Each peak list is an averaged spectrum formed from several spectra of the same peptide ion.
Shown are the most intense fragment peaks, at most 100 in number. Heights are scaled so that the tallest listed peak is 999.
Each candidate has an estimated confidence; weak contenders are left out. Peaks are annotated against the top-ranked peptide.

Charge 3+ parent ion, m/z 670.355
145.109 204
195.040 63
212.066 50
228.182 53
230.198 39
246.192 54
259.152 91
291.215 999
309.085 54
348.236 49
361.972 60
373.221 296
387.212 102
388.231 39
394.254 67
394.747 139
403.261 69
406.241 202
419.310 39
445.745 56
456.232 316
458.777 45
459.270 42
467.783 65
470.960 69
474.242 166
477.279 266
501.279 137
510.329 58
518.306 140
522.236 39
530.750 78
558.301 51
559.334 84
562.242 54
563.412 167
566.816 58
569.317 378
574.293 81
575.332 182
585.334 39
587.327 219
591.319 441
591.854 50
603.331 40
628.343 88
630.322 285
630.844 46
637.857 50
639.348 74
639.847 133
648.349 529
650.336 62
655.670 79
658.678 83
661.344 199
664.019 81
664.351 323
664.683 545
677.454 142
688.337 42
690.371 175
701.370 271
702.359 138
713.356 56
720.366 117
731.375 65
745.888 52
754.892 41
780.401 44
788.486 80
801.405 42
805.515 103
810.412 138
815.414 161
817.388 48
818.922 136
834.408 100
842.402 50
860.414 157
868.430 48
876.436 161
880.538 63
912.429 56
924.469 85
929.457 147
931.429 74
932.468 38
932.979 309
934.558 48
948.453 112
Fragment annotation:
291.215 y1
563.412 y2
677.454 y3
805.515 y4
403.261 y4(2+)
934.558 y5
467.783 y5(2+)
518.306 y6(2+)
575.332 y7(2+)
639.847 y8(2+)
690.371 y9(2+)
754.892 y10(2+)
818.922 y11(2+)
876.436 y12(2+)
373.221 b2
501.279 b3
630.322 b4
731.375 b5
860.414 b6
788.486 y4-NH3
394.747 y4-NH3(2+)
458.777 y5-H2O(2+)
459.270 y5-NH3(2+)
566.816 y7-NH3(2+)
630.844 y8-H2O(2+)
745.888 y10-H2O(2+)
810.412 y11-NH3(2+)
713.356 b5-H2O
842.402 b6-H2O
230.198 a1
664.351 p-H2O(3+)
664.683 p-NH3(3+)
145.109 tag ion
Top hit: (itraq4)-LDQETENTEQNK(itraq4)K(itraq4)
Match probability: 0.99
Modifications: an iTRAQ 4-plex tag on the N-terminus, an iTRAQ 4-plex tag on K12 and an iTRAQ 4-plex tag on K13
Calculated mass: 2008.0438 Da
Stretches of unproven order: none

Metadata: The sample was prepared from Plasmodium falciparum. MS2 fragmentation method: HCD.